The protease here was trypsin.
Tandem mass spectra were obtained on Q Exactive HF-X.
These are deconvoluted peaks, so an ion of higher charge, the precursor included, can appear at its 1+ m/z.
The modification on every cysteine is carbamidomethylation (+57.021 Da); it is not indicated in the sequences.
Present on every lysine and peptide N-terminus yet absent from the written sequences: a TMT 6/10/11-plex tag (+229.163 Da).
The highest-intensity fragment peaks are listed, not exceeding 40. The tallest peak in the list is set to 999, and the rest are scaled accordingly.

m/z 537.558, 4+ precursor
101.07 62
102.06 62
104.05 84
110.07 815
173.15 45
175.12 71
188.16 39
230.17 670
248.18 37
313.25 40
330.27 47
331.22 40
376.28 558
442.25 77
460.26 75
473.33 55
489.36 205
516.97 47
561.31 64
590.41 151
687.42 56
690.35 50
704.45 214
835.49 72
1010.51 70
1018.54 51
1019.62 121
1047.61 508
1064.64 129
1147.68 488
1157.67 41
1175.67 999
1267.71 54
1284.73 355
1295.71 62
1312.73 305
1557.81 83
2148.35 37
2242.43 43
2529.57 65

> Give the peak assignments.
376.28  y1 +K
489.36  y2 +I
590.41  y3 +T
704.45  y4 +N
835.49  y5 +M
331.22  b1 +T
460.26  b2 +E
561.31  b3 +T
690.35  b4 +E
1047.61  b5 +K
1175.67  b6 +Q
1312.73  b7 +H
1557.81  b9 +MN
687.42  y4-17
442.25  b2-18
1157.67  b6-18
1295.71  b7-17
1019.62  a5
1147.68  a6
1284.73  a7
101.07  imm. Q
102.06  imm. E
104.05  imm. M
110.07  imm. H
230.17  tag ion

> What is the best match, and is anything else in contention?
TETEKQHMNTIK
Posterior probability: 99%